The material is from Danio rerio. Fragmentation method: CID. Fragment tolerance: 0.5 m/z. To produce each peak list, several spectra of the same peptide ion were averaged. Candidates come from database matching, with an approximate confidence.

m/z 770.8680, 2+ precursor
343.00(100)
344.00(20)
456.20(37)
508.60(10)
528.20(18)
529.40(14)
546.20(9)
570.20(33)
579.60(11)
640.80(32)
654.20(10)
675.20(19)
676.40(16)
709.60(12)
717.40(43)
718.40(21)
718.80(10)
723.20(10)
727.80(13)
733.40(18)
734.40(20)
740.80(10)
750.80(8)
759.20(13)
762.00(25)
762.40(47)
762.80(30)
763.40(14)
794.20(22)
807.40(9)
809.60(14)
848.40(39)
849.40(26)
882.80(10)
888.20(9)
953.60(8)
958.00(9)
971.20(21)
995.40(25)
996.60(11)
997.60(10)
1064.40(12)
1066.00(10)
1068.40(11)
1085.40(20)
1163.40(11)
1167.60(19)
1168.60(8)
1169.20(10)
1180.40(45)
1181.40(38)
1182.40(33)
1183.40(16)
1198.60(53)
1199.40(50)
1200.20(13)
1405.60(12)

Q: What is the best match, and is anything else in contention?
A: EMLGDFMFNIPAR (almost certain, 99%)

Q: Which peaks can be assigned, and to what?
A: 343.00: y3+ | 456.20: y4+ | 528.20: b5-H2O+ | 546.20: b5+ | 570.20: y5+ | 640.80: y11++ | 675.20: b6-H2O+ | 717.40: y6+ | 718.40: y6+ iso1 | 762.00: parent-H2O++ | 762.80: parent-NH3++ | 848.40: y7+ | 849.40: y7+ iso1 | 971.20: b8+ | 995.40: y8+ | 996.60: y8+ iso1 | 1068.40: b9-NH3+ | 1085.40: b9+ | 1167.60: y10+ | 1168.60: y10+ iso1 | 1180.40: b10-H2O+ | 1181.40: b10-H2O+ iso1 | 1198.60: b10+ | 1199.40: b10+ iso1

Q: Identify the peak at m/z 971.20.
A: mz=971.20; ion=b8+; description=the first 8 residues (EMLGDFMF), charge 1+

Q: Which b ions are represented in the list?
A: b5, b8, b9 and b10.

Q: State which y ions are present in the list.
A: y3, y4, y5, y6, y7, y8, y10 and y11.